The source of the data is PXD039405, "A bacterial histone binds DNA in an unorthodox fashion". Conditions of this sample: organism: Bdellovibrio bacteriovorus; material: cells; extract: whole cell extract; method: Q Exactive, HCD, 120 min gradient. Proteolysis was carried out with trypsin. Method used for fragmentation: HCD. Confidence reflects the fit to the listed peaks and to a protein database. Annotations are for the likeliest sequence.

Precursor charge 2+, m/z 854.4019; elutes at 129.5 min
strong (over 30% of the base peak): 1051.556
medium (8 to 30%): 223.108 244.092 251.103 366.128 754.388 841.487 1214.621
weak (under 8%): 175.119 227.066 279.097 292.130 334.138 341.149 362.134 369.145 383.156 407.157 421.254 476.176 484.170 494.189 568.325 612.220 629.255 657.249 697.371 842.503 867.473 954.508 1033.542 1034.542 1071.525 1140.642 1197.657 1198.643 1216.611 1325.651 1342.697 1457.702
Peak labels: 175.119 = y1; 421.254 = y3; 568.325 = y4; 697.371 = y5; 754.388 = y6; 867.473 = y7; 954.508 = y8; 1051.556 = y9; 1214.621 = y10; 1457.702 = y12; 251.103 = b2; 366.128 = b3; 494.189 = b4; 657.249 = b5; 1033.542 = y9-H2O; 1325.651 = y11-NH3; 476.176 = b4-H2O; 223.108 = a2; 629.255 = a5; 244.092 = internal DQ; 279.097 = internal YD; 292.130 = internal QY; 334.138 = internal GEF; 407.157 = internal YDQ; 1034.542 = y9-H2O iso1
Best hit: SYDQYPSIGEFFVR [99%]
Molecular formula: C80H110N18O24; Precursor error: -2.8 ppm; Source protein: phosphatidylserine decarboxylase (B9G79_09780, A0A1Z3N8P4); Residues: 63-76; Neutral mass: 1706.789 Da; Order not shown by the fragments: S1-Y2, F12-V13